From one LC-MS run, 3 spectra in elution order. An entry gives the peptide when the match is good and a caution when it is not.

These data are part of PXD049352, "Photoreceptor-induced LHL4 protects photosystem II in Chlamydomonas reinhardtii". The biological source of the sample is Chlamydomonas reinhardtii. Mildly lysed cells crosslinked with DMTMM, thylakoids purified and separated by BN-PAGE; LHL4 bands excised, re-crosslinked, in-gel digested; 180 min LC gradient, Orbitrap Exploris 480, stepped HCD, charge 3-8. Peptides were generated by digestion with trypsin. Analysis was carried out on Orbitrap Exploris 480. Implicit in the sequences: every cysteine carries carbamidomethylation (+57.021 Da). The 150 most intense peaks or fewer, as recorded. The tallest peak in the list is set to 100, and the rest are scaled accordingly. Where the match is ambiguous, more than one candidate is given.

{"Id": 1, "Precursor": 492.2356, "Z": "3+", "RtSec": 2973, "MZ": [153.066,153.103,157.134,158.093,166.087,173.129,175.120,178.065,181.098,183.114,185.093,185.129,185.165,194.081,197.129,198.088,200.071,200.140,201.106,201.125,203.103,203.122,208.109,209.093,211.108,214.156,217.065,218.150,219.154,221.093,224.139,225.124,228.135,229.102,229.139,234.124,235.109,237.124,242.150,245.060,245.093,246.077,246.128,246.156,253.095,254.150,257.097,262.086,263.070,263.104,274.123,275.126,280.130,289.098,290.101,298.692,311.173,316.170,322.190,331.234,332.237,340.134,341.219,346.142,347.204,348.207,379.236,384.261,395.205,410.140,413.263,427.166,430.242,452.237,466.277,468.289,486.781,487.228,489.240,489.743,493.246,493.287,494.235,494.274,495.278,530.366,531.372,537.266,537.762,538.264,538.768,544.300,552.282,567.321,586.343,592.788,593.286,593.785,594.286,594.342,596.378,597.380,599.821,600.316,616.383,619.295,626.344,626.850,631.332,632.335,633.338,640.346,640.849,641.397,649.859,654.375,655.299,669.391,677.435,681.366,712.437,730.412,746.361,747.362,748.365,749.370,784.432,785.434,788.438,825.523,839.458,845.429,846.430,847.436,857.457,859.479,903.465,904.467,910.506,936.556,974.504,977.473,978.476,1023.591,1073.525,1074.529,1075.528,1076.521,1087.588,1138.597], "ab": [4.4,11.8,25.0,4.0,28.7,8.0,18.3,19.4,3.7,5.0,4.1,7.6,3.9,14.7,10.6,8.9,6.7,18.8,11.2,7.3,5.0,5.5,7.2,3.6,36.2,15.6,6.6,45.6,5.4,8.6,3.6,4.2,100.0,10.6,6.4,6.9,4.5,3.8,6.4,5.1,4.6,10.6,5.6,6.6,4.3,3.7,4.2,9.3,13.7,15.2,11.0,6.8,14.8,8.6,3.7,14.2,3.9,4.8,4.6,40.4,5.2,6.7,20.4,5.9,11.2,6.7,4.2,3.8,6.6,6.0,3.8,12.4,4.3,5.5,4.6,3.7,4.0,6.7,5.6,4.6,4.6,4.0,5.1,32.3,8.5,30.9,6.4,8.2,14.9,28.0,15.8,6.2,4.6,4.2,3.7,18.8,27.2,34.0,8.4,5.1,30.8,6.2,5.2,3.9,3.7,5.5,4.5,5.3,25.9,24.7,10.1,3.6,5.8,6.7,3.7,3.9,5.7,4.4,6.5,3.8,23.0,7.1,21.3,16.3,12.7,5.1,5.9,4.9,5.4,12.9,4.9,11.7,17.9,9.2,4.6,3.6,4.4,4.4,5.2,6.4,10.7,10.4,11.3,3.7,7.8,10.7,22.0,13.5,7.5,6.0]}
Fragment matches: 175.120 is y1 +R, 246.156 is y2 +A, 347.204 is y3 +T, 494.274 is y4 +F, 631.332 is y5 +H, 316.170 is y5²⁺, 746.361 is y6 +D, 845.429 is y7 +V, 1073.525 is y9 +PM, 537.266 is y9²⁺, 274.123 is b2 +LC, 158.093 is y1-NH3, 246.128 is a2, 495.278 is y4 isotope, 747.362 is y6 isotope, 748.365 is y6 2nd isotope, 749.370 is y6 3rd isotope
Plausible peptides:
1. LCQPMVDHFTAR | 0.90
Molecular formula: C63H99N19O18S2; Precursor error: -0.5 ppm; From protein: Phytoene dehydrogenase (PDS, Q6J213); Protein positions: 289-300

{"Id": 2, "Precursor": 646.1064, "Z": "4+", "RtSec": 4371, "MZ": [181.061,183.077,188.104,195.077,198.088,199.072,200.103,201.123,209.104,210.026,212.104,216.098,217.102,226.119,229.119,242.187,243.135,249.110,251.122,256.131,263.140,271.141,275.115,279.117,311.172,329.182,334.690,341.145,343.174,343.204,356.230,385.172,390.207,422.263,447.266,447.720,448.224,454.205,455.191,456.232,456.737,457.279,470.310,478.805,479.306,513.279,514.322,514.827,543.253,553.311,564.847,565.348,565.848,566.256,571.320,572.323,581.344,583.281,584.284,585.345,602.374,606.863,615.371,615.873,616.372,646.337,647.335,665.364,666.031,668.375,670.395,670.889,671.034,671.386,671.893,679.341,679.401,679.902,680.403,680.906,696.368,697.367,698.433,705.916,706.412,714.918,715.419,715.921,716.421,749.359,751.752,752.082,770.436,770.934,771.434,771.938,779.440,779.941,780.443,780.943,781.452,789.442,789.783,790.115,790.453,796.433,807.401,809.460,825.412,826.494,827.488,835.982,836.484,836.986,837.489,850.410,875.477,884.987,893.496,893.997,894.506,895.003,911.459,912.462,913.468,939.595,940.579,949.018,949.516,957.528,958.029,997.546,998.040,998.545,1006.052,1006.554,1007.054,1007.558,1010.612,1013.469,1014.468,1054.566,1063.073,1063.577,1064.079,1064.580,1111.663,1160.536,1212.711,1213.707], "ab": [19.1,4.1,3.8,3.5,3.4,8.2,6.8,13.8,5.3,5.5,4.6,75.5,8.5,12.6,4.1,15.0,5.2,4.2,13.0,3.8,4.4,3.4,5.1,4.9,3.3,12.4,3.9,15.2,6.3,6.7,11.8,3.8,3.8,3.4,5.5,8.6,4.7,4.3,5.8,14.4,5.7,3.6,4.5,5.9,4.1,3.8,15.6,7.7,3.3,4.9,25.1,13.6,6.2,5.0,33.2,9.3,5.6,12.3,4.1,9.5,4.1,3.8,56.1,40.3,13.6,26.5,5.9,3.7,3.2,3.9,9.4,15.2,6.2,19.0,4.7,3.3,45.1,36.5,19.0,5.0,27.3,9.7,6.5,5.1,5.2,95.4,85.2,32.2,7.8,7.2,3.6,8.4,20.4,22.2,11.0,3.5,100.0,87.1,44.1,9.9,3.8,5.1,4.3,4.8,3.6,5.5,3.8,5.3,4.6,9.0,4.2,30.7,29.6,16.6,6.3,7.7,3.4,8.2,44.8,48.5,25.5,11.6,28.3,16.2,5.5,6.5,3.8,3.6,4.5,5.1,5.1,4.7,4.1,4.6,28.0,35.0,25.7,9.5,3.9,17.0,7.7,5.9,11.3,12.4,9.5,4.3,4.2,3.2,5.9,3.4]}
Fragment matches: 602.374 is y5, 422.263 is y7²⁺ +QI, 478.805 is y8²⁺ +L, 514.322 is y9²⁺ +A, 564.847 is y10²⁺ +T, 615.371 is y11²⁺ +T, 679.401 is y12²⁺ +Q, 714.918 is y13²⁺ +A, 779.440 is y14²⁺ +E, 835.982 is y15²⁺ +I, 893.496 is y16²⁺ +D, 957.528 is y17²⁺ +Q, 1006.052 is y18²⁺ +P, 671.034 is y18³⁺, 1063.073 is y19²⁺ +N, 751.752 is y20³⁺ +K, 789.442 is y21³⁺ +L, 216.098 is b2 +SQ, 329.182 is b3 +L, 457.279 is b4 +K, 571.320 is b5 +N, 668.375 is b6 +P, 334.690 is b6²⁺, 796.433 is b7 +Q, 911.459 is b8 +D, 456.232 is b8²⁺, 585.345 is y5-NH3, 698.433 is y6-NH3, 826.494 is y7-NH3, 1010.612 is y9-NH3, 1111.663 is y10-NH3, 1212.711 is y11-NH3, 606.863 is y11-NH3²⁺, 670.395 is y12-H2O²⁺, 670.889 is y12-NH3²⁺, 705.916 is y13-H2O²⁺, 706.412 is y13-NH3²⁺, 770.436 is y14-H2O²⁺, 770.934 is y14-NH3²⁺, 884.987 is y16-NH3²⁺, 949.018 is y17-NH3²⁺, 997.546 is y18-NH3²⁺, 1054.566 is y19-NH3²⁺, 198.088 is b2-H2O, 199.072 is b2-NH3, 311.172 is b3-H2O, 553.311 is b5-H2O, 390.207 is b7-NH3²⁺, 447.720 is b8-NH3²⁺, 188.104 is a2, 200.103 is int AQ, 201.123 is int SL, 212.104 is int NP, 226.119 is int PQ, 229.119 is int DI, 242.187 is int LK, 243.135 is int IE, 341.145 is int PQD, 356.230 is int LKN, 455.191 is int NPQD, 217.102 is b2 isotope, 448.224 is b8-NH3²⁺ isotope, 456.737 is b8²⁺ isotope, 479.306 is y8²⁺ isotope, 514.827 is y9²⁺ isotope, 565.348 is y10²⁺ isotope, 565.848 is y10²⁺ 2nd isotope, 572.323 is b5 isotope, 615.873 is y11²⁺ isotope, 616.372 is y11²⁺ 2nd isotope, 671.386 is y12-NH3²⁺ isotope, 671.893 is y12-NH3²⁺ 2nd isotope, 679.902 is y12²⁺ isotope, 680.403 is y12²⁺ 2nd isotope, 680.906 is y12²⁺ 3rd isotope, 715.419 is y13²⁺ isotope, 715.921 is y13²⁺ 2nd isotope, 716.421 is y13²⁺ 3rd isotope, 752.082 is y20³⁺ isotope, 771.434 is y14-NH3²⁺ isotope, 771.938 is y14-NH3²⁺ 2nd isotope, 779.941 is y14²⁺ isotope, 780.443 is y14²⁺ 2nd isotope, 780.943 is y14²⁺ 3rd isotope, 789.783 is y21³⁺ isotope, 790.115 is y21³⁺ 2nd isotope, 790.453 is y21³⁺ 3rd isotope, 836.484 is y15²⁺ isotope, 836.986 is y15²⁺ 2nd isotope, 837.489 is y15²⁺ 3rd isotope, 893.997 is y16²⁺ isotope, 894.506 is y16²⁺ 2nd isotope, 895.003 is y16²⁺ 3rd isotope, 912.462 is b8 isotope, 913.468 is b8 2nd isotope, 949.516 is y17-NH3²⁺ isotope, 958.029 is y17²⁺ isotope, 998.040 is y18-NH3²⁺ isotope, 998.545 is y18-NH3²⁺ 2nd isotope, 1006.554 is y18²⁺ isotope, 1007.054 is y18²⁺ 2nd isotope, 1007.558 is y18²⁺ 3rd isotope, 1063.577 is y19²⁺ isotope, 1064.079 is y19²⁺ 2nd isotope, 1064.580 is y19²⁺ 3rd isotope, 1213.707 is y11-NH3 isotope
Plausible peptides:
1. SQLKNPQDIEAQTTALQIASLRR | 0.99
Molecular formula: C109H189N35O37; Precursor error: -0.7 ppm

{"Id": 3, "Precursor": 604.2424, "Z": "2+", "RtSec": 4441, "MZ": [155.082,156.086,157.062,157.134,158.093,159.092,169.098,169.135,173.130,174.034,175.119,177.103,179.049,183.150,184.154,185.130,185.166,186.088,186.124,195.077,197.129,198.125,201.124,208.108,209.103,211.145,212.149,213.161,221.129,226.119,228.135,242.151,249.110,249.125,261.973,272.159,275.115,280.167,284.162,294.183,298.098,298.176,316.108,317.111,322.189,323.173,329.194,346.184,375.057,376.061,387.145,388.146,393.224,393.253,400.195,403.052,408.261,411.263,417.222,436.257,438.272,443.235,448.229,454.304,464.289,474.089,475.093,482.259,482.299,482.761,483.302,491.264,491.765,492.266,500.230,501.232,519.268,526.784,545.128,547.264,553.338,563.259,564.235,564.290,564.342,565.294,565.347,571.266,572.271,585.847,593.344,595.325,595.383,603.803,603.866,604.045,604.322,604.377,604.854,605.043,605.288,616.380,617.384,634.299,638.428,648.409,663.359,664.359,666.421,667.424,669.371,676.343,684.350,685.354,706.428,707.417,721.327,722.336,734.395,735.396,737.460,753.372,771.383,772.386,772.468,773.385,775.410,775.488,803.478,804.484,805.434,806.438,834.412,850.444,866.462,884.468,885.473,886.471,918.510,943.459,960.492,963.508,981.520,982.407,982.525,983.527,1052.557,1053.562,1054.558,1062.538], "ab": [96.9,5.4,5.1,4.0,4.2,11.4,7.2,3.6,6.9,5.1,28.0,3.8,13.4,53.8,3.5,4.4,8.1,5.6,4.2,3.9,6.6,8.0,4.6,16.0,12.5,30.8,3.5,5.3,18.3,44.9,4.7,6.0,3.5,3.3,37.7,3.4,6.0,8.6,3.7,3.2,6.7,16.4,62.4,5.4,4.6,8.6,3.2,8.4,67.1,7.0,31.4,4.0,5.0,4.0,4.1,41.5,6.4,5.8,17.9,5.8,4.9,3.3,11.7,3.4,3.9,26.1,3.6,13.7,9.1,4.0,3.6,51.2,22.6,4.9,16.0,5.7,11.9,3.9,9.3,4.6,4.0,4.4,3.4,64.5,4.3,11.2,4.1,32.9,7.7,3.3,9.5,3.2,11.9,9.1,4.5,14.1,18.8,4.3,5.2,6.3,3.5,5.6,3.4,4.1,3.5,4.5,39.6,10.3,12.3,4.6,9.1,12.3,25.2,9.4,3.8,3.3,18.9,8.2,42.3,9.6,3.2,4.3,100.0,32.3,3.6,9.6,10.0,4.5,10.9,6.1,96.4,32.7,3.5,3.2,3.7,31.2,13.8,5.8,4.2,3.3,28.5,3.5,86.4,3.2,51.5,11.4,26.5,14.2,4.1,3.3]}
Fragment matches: nothing assigned
Plausible peptides: no confident match